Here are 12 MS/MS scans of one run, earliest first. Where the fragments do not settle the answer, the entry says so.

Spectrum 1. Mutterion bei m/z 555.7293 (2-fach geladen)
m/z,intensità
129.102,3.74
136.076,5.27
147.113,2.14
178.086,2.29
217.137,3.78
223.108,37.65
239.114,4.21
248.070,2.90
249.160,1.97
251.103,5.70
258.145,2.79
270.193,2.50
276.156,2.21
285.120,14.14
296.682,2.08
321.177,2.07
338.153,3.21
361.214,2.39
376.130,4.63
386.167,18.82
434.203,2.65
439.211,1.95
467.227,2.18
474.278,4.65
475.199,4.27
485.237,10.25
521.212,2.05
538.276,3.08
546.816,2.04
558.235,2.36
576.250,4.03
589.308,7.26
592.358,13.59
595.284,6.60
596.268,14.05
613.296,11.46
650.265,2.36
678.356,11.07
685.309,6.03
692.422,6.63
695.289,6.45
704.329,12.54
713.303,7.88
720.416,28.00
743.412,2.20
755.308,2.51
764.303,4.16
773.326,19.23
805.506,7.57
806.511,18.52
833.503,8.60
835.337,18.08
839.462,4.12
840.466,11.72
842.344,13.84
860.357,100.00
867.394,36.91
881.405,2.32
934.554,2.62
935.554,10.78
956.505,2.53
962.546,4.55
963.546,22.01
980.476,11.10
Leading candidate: SYSC(cam)QVTHE
Probability correct: 0.99
Next best: none close
Calculated mass: 1109.4448 Da
Precursor neutral mass: 1109.444 Da
Peak assignments:
136.076 → imm. Y
223.108 → a2
239.114 → int TH
248.070 → int SC(cam)
251.103 → b2
285.120 → y2
376.130 → int SC(cam)Q
386.167 → y3
467.227 → y4-H2O
475.199 → int SC(cam)QV
485.237 → y4
595.284 → y5-H2O
596.268 → y5-NH3
613.296 → y5
755.308 → y6-H2O
773.326 → y6
842.344 → y7-H2O
860.357 → y7

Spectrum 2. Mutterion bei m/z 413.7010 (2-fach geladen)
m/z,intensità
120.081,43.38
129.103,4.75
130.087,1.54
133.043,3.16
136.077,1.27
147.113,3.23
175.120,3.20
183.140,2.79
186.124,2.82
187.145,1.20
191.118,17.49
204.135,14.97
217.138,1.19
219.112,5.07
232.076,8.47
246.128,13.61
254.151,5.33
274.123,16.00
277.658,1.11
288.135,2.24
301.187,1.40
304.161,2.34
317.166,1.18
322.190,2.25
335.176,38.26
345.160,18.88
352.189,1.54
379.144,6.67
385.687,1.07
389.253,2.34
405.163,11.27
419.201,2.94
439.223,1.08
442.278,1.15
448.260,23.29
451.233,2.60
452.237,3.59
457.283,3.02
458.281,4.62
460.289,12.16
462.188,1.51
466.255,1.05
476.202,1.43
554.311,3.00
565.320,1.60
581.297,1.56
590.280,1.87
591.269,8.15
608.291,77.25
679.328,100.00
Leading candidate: FAC(cam)LMGK
Probability correct: 0.99
Next best: none close
Calculated mass: 825.3877 Da
Precursor neutral mass: 825.387 Da
Peak assignments:
120.081 → imm. F
129.103 → y1-H2O
130.087 → y1-NH3
133.043 → imm. C(cam)
147.113 → y1
186.124 → y2-H2O
191.118 → a2
204.135 → y2
219.112 → b2
232.076 → int AC(cam)
246.128 → int C(cam)L-CO
274.123 → int C(cam)L
317.166 → y3-H2O
335.176 → y3
345.160 → int AC(cam)L
379.144 → b3
405.163 → int C(cam)LM
448.260 → y4
462.188 → int C(cam)LMG
476.202 → int AC(cam)LM
591.269 → y5-NH3
608.291 → y5
679.328 → y6

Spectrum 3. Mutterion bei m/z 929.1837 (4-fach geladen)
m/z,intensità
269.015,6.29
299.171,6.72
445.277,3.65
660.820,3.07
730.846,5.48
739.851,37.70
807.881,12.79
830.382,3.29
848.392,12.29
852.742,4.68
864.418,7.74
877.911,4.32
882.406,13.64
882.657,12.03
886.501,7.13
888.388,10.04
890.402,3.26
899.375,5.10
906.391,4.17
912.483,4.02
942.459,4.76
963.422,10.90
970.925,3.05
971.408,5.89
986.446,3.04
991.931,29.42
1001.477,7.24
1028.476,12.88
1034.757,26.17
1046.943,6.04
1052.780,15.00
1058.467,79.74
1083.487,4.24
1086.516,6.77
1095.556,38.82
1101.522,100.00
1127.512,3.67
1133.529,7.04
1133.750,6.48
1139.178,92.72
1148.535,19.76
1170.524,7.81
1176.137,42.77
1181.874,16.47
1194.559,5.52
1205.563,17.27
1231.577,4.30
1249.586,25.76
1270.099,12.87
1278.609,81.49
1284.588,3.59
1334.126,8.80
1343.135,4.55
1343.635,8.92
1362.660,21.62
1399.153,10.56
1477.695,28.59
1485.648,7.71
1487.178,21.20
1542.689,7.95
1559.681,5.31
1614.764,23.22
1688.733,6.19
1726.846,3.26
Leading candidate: VAQLEAQC(cam)QEPC(cam)KDTVQIHDITGKDC(cam)QDIANK with an M+1 precursor
Probability correct: 0.40
Next best: VAQLEAQ(deam)C(cam)QEPC(cam)KDTVQIHDITGKDC(cam)QDIANK (0.35); VAQLEAQC(cam)Q(deam)EPC(cam)KDTVQIHDITGKDC(cam)QDIANK (0.05)
Precursor neutral mass: 3712.706 Da (M+1 peak)
Peak assignments for the first candidate:
299.171 → b3
445.277 → y4
730.846 → y13-NH3 2+
807.881 → y14 2+
830.382 → y7-H2O
848.392 → y7
852.742 → y22 3+
864.418 → y15 2+
882.406 → b8-H2O
963.422 → y8
1028.476 → b9
1148.535 → y10
1231.577 → y11-H2O
1249.586 → y11
1270.099 → y22-NH3 2+
1278.609 → y22 2+
1334.126 → y23-H2O 2+
1343.135 → y23 2+
1343.635 → y23 2+ M+1
1362.660 → y12
1477.695 → y13
1487.178 → y25 2+
1542.689 → b13
1614.764 → y14

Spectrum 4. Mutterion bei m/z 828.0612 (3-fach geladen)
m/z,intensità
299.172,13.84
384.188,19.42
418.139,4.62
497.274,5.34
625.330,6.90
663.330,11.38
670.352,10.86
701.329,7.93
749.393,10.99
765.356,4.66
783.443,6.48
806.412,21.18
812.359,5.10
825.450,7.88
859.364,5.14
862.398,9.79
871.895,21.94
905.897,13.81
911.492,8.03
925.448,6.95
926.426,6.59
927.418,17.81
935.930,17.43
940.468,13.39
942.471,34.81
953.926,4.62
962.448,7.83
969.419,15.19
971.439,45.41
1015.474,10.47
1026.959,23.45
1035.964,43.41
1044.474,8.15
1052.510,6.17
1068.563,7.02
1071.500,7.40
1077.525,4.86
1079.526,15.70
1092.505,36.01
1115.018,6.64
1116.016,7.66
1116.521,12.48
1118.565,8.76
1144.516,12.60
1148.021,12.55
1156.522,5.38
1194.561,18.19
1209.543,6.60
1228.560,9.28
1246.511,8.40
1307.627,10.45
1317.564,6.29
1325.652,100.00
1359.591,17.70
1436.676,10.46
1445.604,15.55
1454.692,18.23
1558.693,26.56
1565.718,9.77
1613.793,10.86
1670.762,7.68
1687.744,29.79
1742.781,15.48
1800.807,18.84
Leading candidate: VAQLEAQC(cam)QEPC(cam)KDTVQIHDI
Probability correct: 0.99
Next best: none close
Calculated mass: 2481.1628 Da
Precursor neutral mass: 2481.162 Da
Peak assignments:
299.172 → b3
384.188 → y3
418.139 → int C(cam)QE
497.274 → y4
625.330 → y5
663.330 → y11 2+
701.329 → int PC(cam)KDTV
825.450 → y7
871.895 → y14 2+
927.418 → y15-NH3 2+
935.930 → y15 2+
940.468 → y8
962.448 → y16-H2O 2+
971.439 → y16 2+
1026.959 → y17-H2O 2+
1035.964 → y17 2+
1068.563 → y9
1092.505 → y18 2+
1148.021 → y19-NH3 2+
1156.522 → y19 2+
1307.627 → y11-H2O
1325.652 → y11
1436.676 → y12-H2O
1454.692 → y12
1565.718 → y13-NH3
1742.781 → y14

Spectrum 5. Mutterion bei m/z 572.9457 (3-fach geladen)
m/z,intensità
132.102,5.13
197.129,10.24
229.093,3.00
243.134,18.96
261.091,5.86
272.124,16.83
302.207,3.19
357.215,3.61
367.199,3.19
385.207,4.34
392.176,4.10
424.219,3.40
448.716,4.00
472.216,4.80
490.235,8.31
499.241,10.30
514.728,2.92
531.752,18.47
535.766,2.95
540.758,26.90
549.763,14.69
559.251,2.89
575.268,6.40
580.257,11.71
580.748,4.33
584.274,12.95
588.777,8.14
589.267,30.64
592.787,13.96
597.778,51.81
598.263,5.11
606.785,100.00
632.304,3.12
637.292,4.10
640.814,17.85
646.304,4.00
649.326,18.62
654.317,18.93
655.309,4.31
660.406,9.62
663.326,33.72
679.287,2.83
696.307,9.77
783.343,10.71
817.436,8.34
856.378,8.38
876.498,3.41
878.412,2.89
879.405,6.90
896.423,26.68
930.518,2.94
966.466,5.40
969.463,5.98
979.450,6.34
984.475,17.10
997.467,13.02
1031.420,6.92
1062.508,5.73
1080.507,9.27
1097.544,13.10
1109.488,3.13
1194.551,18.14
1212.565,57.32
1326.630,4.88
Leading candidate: NNKDSHSLTTNIMEI
Probability correct: 0.99
Next best: none close
Calculated mass: 1715.8148 Da
Precursor neutral mass: 1715.815 Da
Peak assignments:
132.102 → y1
229.093 → b2
243.134 → y2-H2O
261.091 → int ME
392.176 → b7 2+
448.716 → b8 2+
472.216 → b4
490.235 → b9-H2O 2+
499.241 → b9 2+
540.758 → b10-H2O 2+
549.763 → b10 2+
559.251 → b5
597.778 → b11-H2O 2+
606.785 → b11 2+
654.317 → b12-H2O 2+
663.326 → b12 2+
679.287 → b6-NH3
696.307 → b6
783.343 → b7
878.412 → b8-H2O
879.405 → b8-NH3
896.423 → b8
997.467 → b9
1080.507 → b10-H2O
1194.551 → b11-H2O
1212.565 → b11

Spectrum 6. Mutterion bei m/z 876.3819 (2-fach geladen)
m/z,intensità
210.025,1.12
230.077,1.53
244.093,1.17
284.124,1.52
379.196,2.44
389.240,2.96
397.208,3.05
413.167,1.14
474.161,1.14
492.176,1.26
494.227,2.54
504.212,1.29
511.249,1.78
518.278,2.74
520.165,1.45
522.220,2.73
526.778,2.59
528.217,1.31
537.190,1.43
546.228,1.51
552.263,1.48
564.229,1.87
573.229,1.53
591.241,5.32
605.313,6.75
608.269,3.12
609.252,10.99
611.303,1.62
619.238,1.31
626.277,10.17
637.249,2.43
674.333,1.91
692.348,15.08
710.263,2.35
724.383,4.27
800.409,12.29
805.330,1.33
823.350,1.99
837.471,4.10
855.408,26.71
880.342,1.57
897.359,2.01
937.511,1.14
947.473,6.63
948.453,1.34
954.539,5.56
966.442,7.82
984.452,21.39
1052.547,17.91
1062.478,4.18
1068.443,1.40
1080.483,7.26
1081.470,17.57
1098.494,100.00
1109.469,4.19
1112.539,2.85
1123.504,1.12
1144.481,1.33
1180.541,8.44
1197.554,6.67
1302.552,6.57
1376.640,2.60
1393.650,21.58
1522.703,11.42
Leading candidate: DNEN(-nh3)VVNEYSSELEK
Probability correct: 0.75
Next best: none close
Precursor neutral mass: 1750.749 Da
Peak assignments:
230.077 → b2
244.093 → int NE
389.240 → y3
518.278 → y4
537.190 → b5-H2O
605.313 → y5
637.249 → b6-NH3
674.333 → y6-H2O
692.348 → y6
855.408 → y7
897.359 → b8
966.442 → y8-H2O
984.452 → y8
1080.483 → y9-H2O
1081.470 → y9-NH3
1098.494 → y9
1180.541 → y10-NH3
1197.554 → y10
1393.650 → y12
1522.703 → y13

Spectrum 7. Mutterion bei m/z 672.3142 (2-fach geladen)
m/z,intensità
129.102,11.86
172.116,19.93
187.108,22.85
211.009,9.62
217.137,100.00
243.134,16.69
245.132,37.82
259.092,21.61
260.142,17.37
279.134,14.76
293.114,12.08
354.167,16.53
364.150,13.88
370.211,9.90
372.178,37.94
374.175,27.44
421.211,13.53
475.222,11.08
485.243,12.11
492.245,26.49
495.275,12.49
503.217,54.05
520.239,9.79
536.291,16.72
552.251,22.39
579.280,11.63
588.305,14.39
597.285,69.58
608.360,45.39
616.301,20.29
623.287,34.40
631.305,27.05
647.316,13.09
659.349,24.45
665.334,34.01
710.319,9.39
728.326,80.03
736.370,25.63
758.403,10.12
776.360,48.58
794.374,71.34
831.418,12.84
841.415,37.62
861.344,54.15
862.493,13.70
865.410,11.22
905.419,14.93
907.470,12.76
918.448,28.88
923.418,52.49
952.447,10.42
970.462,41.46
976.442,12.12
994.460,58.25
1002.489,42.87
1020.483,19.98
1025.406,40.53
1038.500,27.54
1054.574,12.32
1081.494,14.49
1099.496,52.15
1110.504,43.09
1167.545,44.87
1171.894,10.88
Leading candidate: MLEEIMKYEAS
Probability correct: 0.99
Next best: none close
Calculated mass: 1342.6149 Da
Precursor neutral mass: 1342.614 Da
Peak assignments:
217.137 → a2
245.132 → b2
354.167 → int LEE-H2O
364.150 → int YEA
372.178 → int LEE
374.175 → b3
421.211 → y7 2+
475.222 → a4
492.245 → int KYEA
503.217 → b4
536.291 → int IMKY
552.251 → int MKYE
579.280 → y5-H2O
588.305 → a5
597.285 → y5
616.301 → b5
710.319 → y6-H2O
728.326 → y6
841.415 → y7
952.447 → y8-H2O
970.462 → y8
1020.483 → b8-H2O
1038.500 → b8
1081.494 → y9-H2O
1099.496 → y9
1167.545 → b9

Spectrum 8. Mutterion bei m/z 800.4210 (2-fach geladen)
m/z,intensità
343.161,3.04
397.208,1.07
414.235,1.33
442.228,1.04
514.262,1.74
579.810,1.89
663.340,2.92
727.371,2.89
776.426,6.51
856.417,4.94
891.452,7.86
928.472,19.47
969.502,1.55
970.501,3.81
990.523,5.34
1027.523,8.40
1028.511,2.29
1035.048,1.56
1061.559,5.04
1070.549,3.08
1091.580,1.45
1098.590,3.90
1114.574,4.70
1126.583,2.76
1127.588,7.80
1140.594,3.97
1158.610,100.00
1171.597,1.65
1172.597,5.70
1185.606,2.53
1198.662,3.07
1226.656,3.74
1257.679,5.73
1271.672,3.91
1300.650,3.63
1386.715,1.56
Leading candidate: GGVQ(deam)VPAVDISSSLGGR
Probability correct: 0.98
Next best: none close
Calculated mass: 1598.8264 Da
Precursor neutral mass: 1598.827 Da
Peak assignments:
343.161 → b4
397.208 → int Q(deam)VPA
414.235 → a5
442.228 → b5
579.810 → y12 2+
663.340 → y7
776.426 → y8
891.452 → y9
990.523 → y10
1061.559 → y11
1140.594 → y12-H2O
1158.610 → y12
1257.679 → y13
1386.715 → y14

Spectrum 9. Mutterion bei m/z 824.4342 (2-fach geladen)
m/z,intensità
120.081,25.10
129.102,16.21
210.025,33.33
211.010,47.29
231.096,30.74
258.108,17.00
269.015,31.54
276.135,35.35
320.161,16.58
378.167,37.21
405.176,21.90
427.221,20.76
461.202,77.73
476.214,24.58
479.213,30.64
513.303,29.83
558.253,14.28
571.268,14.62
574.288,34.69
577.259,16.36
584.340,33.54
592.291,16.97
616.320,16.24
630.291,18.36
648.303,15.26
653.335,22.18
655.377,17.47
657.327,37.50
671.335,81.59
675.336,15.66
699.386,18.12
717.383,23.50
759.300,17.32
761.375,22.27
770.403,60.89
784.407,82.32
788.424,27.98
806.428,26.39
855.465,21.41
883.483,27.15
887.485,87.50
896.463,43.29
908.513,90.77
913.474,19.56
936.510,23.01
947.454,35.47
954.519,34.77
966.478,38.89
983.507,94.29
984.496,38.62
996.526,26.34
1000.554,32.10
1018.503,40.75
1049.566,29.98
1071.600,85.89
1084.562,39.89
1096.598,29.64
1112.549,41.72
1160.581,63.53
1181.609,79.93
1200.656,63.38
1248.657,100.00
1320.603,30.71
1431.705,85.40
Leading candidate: TAFQEALDAAGDKLVV
Probability correct: 0.99
Next best: none close
Calculated mass: 1646.8516 Da
Precursor neutral mass: 1646.854 Da
Peak assignments:
120.081 → imm. F
258.108 → int DAA
320.161 → b3
405.176 → int FQE
476.214 → int AFQE
577.259 → b5
630.291 → b6-H2O
648.303 → b6
761.375 → b7
887.485 → y9
947.454 → b9
1000.554 → y10
1018.503 → b10
1071.600 → y11
1200.656 → y12
1431.705 → b14

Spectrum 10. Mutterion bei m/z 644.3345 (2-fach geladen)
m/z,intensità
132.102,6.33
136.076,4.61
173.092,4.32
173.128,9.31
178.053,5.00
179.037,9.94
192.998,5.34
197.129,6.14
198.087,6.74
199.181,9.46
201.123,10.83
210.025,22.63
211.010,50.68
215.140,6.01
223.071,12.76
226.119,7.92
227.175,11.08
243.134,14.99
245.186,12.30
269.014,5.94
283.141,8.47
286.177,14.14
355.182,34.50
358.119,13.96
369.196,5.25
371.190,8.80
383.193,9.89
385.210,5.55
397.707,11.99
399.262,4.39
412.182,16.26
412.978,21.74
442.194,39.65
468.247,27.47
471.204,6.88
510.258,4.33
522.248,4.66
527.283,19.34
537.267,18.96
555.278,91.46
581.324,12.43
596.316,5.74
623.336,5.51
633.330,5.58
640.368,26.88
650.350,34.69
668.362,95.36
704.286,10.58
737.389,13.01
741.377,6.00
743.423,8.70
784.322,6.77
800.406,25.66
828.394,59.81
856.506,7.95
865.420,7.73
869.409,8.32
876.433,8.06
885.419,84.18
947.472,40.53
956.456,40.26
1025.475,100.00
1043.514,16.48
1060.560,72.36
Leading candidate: SPQELLC(cam)GASLI
Probability correct: 0.99
Next best: none close
Calculated mass: 1286.6540 Da
Precursor neutral mass: 1286.654 Da
Peak assignments:
132.102 → y1
173.128 → int SL-CO
201.123 → int SL
215.140 → int EL-CO
226.119 → int PQ
227.175 → y2-H2O
243.134 → int EL
245.186 → y2
371.190 → int QEL
442.194 → b4
468.247 → int PQEL
527.283 → a5
537.267 → b5-H2O
555.278 → b5
640.368 → a6
650.350 → b6-H2O
668.362 → b6
828.394 → b7
885.419 → b8
956.456 → b9
1025.475 → b10-H2O

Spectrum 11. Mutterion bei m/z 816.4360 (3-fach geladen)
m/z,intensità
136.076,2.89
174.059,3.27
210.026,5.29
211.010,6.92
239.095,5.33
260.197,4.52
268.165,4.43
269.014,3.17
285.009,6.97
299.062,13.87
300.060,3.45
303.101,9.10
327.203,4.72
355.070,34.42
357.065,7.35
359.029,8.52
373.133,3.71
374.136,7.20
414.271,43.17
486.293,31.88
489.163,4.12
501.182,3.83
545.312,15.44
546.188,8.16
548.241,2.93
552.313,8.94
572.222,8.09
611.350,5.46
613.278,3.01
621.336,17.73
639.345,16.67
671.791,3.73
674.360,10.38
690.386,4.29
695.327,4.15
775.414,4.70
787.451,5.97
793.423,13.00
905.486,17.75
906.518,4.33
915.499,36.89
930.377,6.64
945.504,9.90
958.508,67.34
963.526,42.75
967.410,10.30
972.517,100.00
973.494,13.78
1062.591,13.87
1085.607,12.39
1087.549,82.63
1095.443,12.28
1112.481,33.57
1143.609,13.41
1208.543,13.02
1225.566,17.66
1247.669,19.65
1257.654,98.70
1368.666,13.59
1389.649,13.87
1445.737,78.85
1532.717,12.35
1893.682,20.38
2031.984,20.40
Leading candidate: GPTVGGGLPGIGVQGLEGNLQ(deam)MPGIK
Probability correct: 0.98
Next best: none close
Calculated mass: 2446.2890 Da
Precursor neutral mass: 2446.286 Da
Peak assignments:
260.197 → y2
268.165 → int GLP
327.203 → int GIGV
414.271 → y4
545.312 → y5
552.313 → int PGIGVQ
611.350 → a8
621.336 → b8-H2O
639.345 → b8
674.360 → y6
775.414 → b10-H2O
787.451 → y7
793.423 → b10
906.518 → b11
945.504 → b12-H2O
958.508 → y9
963.526 → b12
1062.591 → b13
1087.549 → y10
1247.669 → b15
1257.654 → y12
1368.666 → y13-NH3

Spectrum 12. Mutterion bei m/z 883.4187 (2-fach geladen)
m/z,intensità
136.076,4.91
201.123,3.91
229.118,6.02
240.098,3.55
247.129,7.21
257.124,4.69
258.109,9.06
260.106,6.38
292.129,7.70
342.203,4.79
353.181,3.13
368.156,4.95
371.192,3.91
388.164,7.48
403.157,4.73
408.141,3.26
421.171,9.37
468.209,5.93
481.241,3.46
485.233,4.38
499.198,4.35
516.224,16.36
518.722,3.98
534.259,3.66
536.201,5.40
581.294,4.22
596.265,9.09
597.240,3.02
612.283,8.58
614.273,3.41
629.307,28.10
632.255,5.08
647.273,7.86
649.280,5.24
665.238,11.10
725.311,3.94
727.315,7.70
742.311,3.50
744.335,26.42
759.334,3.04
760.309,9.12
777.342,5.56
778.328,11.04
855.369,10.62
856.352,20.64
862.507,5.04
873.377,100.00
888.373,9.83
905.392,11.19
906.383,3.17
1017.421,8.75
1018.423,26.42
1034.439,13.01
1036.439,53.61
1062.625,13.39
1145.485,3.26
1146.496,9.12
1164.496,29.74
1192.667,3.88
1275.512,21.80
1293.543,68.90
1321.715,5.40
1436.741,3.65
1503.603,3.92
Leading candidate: MQQQLDEYQELLDI
Probability correct: 0.95
Next best: QMQQLDEYQELLDI (0.05)
Calculated mass: 1764.8240 Da
Precursor neutral mass: 1764.823 Da
Peak assignments for the first candidate:
136.076 → imm. Y
229.118 → y2-H2O
240.098 → int QE-H2O
247.129 → y2
257.124 → int QQ
258.109 → int QE
260.106 → b2
292.129 → int YQ
342.203 → y3-H2O
353.181 → int QEL-H2O
371.192 → int QEL
388.164 → b3
408.141 → int DEY
421.171 → int EYQ
485.233 → int QQLD
499.198 → b4-NH3
516.224 → b4
534.259 → int YQEL
536.201 → int DEYQ
612.283 → b5-NH3
629.307 → b5
727.315 → b6-NH3
744.335 → b6
855.369 → b7-H2O
856.352 → b7-NH3
873.377 → b7
1018.423 → b8-H2O
1036.439 → b8
1146.496 → b9-H2O
1164.496 → b9
1293.543 → b10

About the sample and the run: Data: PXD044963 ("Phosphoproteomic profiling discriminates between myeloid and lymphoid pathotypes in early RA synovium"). The sample was taken from Homo sapiens. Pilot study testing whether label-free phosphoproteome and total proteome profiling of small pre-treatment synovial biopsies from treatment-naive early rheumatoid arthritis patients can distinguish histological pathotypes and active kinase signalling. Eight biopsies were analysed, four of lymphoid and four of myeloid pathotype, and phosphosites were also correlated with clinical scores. Sample details: material: synovial tissue biopsy; clinical group: rheumatoid arthritis, lymphoid pathotype; treatment: none (treatment-naive); extract: total proteome. enzyme=trypsin. The data come from Q Exactive.